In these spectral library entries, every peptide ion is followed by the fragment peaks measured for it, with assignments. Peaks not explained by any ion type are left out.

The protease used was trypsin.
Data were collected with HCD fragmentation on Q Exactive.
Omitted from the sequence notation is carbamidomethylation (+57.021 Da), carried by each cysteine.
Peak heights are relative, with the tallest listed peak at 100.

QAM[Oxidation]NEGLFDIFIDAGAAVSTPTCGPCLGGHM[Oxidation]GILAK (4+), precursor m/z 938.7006
(261.160 17) int LF
(263.103 31) int FD
(315.129 20) int DAGA
(331.234 29) y(3)
(376.187 82) int LFD
(489.271 11) int LFDI
(501.340 11) y(5)
(573.198 21) b(5)-NH3
(590.224 13) b(5)
(630.218 22) b(6)-NH3
(647.243 12) b(6)
(743.302 29) b(7)-NH3
(743.853 16) y(14)++
(760.329 42) b(7)
(810.906 32) y(16)-CH4SO++
(834.397 11) y(16)-NH3++
(842.902 100) y(16)++
(890.371 13) b(8)-NH3
(893.427 42) y(17)++
(899.480 24) y(9)
(907.400 16) b(8)
(927.936 11) y(18)-H2O++
(936.943 46) y(18)++
(986.477 39) y(19)++
(1004.413 15) b(9)-H2O
(1005.406 15) b(9)-NH3
(1021.995 23) y(20)++
(1086.024 24) y(22)++
(1117.499 16) b(10)-H2O
(1118.489 31) b(10)-NH3
(1135.510 67) b(10)
(1179.061 13) y(24)++
(1265.552 13) b(11)-NH3
(1269.650 16) y(12)
(1282.578 34) b(11)
(1326.671 28) y(13)
(1620.799 23) y(16)-CH4SO
(1684.797 44) y(16)
Reliability: 99%

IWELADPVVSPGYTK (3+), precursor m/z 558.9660
(129.102 37) y(1)-H2O
(130.086 13) y(1)-NH3
(136.076 35) imm(Y)
(147.113 24) y(1)
(155.081 12) int PG
(159.092 16) imm(W)
(169.133 28) int PV-CO
(185.092 12) int SP
(187.071 8) int AD
(187.108 9) int VS
(197.128 24) int PV
(215.139 16) int EL-CO
(230.150 7) y(2)-H2O
(242.113 7) int SPG
(243.134 15) int EL
(248.160 21) y(2)
(272.175 26) a(2)
(283.153 20) y(5)++
(300.155 8) int LAD
(300.171 42) b(2)
(312.155 11) int DPV
(316.129 19) int WE
(318.145 16) int PGY
(411.224 12) y(3)
(419.192 9) int PGYT
(429.216 37) b(3)
(468.246 16) y(4)
(474.264 7) y(9)++
(500.251 9) int WELA
(542.297 11) b(4)
(547.289 9) y(5)-H2O
(565.298 100) y(5)
(613.335 10) b(5)
(634.318 9) y(6)-H2O
(652.330 62) y(6)
(710.351 8) b(6)-H2O
(728.361 36) b(6)
(751.398 70) y(7)
(850.467 8) y(8)
(924.482 8) b(8)
(947.520 11) y(9)
Reliability: 99%